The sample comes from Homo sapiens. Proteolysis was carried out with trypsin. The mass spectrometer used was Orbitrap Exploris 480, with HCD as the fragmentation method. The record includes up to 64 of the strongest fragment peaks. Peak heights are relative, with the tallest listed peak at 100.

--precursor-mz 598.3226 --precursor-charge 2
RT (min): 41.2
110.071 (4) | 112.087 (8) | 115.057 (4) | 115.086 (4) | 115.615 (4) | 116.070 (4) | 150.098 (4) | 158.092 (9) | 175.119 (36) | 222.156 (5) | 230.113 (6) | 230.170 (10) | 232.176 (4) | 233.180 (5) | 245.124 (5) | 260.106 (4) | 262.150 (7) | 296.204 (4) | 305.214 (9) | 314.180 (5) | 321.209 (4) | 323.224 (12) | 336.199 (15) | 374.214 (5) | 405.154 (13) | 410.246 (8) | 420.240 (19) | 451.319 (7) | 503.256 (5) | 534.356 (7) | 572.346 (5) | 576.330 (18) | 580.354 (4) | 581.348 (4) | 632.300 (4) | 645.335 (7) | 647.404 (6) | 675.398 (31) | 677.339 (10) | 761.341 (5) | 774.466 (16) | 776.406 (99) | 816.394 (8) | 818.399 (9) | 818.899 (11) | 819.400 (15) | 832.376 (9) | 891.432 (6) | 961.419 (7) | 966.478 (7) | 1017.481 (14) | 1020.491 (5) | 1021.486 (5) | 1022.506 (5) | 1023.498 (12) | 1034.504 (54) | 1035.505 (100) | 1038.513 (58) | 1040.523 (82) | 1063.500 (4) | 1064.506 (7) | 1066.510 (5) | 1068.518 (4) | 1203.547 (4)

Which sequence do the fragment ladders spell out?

With m/z 598.3226 and charge 2+, the precursor has a neutral mass of 1194.631 Da.

Series: y; read from: C-terminus; start: water plus a proton (19.018):
y1 175.119: +156.101 = R
y2 262.150: +87.031 = S
y(n) 677.339: +415.189 = a gap (residues unknown)
y(n) 776.406: +99.067 = V
Interval from the last y ion to the full peptide (MH+): 419.23 = D with the terminal +304.21

b ladder as read from the N-terminus, with a proton (1.007) as the base:
b1 420.240: +419.233 = D with the terminal +304.21
b(n) 576.330: +156.090 = tentatively R, or G + V, order unknown
b(n) 675.398: +99.068 = V
b(n) 774.466: +99.068 = V
Last b -> MH+ - H2O (whole peptide): 403.16 = a gap (residues unknown)

From b 576.330, y 677.339 and the neutral mass: 57.02 = G
From b 774.466, y 262.150 and the neutral mass: 160.03 = C(+57.02)

The peptide matched here is [+304.2071]-DVGVVC[+57.0215]SR; its mass is calculated as 1194.635 Da.

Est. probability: 99%
Labelled peaks: imm(R-NH3) 112.087, y1-NH3 158.092, y1 175.119, y2-NH3 245.124, y2 262.150, tag ion 305.214, y3-NH3 405.154, b1 420.240, b3 576.330, a4 647.404, b4 675.398, y6 677.339, b5 774.466, y7 776.406